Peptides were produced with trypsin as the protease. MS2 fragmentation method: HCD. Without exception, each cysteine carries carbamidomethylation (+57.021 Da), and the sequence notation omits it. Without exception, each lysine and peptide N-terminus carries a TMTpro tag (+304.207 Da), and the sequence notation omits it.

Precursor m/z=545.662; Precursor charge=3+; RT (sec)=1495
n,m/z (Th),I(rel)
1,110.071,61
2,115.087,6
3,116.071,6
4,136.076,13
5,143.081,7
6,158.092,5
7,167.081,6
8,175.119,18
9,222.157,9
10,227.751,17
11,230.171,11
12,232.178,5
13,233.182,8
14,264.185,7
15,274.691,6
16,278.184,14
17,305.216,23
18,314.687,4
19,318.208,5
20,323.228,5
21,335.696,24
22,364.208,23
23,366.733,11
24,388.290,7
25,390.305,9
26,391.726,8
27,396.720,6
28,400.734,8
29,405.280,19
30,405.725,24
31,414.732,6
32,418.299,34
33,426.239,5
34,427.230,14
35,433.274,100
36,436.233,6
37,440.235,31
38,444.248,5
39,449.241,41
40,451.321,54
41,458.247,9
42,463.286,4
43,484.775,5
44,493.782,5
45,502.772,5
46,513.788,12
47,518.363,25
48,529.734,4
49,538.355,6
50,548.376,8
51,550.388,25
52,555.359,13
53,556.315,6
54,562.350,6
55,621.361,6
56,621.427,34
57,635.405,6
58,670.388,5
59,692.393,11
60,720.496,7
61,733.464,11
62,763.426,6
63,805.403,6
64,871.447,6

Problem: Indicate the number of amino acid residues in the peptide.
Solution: 10 residues long.

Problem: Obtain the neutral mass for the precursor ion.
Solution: Applying (m/z − 1.00728) × 3 yields 1633.964 Da.

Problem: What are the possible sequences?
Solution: LHDGTSVAVK
Conf.: 99%

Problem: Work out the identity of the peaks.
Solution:
| m/z | ion |
|---|---|
| 110.071 | H immonium |
| 278.184 | b2++ |
| 305.216 | cleaved tag |
| 335.696 | b3++ |
| 364.208 | b4++ |
| 390.305 | a1 |
| 405.725 | b5-H2O++ |
| 414.732 | b5++ |
| 418.299 | b1 |
| 449.241 | b6-H2O++ |
| 451.321 | y1 |
| 458.247 | b6++ |
| 550.388 | y2 |
| 555.359 | b2 |
| 621.427 | y3 |
| 670.388 | b3 |
| 720.496 | y4 |